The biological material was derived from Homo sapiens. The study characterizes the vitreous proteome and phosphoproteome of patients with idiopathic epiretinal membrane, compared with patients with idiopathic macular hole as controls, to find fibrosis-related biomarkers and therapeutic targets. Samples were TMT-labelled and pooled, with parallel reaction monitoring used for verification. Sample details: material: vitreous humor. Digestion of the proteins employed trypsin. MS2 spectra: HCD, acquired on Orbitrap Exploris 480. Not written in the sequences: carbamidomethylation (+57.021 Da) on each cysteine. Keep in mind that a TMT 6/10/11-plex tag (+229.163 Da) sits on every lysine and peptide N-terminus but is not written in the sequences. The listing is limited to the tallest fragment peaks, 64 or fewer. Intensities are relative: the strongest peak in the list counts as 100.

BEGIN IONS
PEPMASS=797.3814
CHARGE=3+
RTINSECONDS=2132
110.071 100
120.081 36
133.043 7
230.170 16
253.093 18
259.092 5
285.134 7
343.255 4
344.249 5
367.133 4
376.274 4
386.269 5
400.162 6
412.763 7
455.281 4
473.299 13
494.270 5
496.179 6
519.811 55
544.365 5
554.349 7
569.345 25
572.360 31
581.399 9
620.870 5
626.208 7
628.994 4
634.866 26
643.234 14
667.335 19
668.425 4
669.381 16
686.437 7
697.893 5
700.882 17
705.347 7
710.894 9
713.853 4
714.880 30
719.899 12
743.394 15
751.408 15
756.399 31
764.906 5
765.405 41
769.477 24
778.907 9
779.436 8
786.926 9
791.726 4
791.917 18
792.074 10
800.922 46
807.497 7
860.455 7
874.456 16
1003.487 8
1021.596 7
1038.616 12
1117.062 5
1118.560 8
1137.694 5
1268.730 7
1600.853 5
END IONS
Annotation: 110.071 (H immonium); 120.081 (F immonium); 133.043 (C(cam) immonium); 230.170 (whole tag); 253.093 (HD internal); 259.092 (y2-18); 285.134 (FH internal); 343.255 (b1); 367.133 (HDN internal); 400.162 (FHD internal); 412.763 (b5^2); 496.179 (HDNE internal); 519.811 (b7^2); 569.345 (b8^2); 581.399 (b3-17); 626.208 (y5-17); 634.866 (b9^2); 643.234 (y5); 714.880 (b10^2); 756.399 (b11-18^2); 765.405 (b11^2); 791.917 (b12-18^2); 800.922 (b12^2); 807.497 (b5-17); 874.456 (b13^2); 1021.596 (b7-17); 1038.616 (b7); 1137.694 (b8); 1268.730 (b9); 1600.853 (b12)
Sequences that fit:
  LVRPEVDVMCTAFHDNEE 0.99
Molecular formula: C99[13C]4H161N26[15N]O34S2
Mass error: -0.9 ppm
Matched intensity: 65%
Species: Homo sapiens
Neutral mass: 2389.122 Da
Peptide ends: one end was not made by the enzyme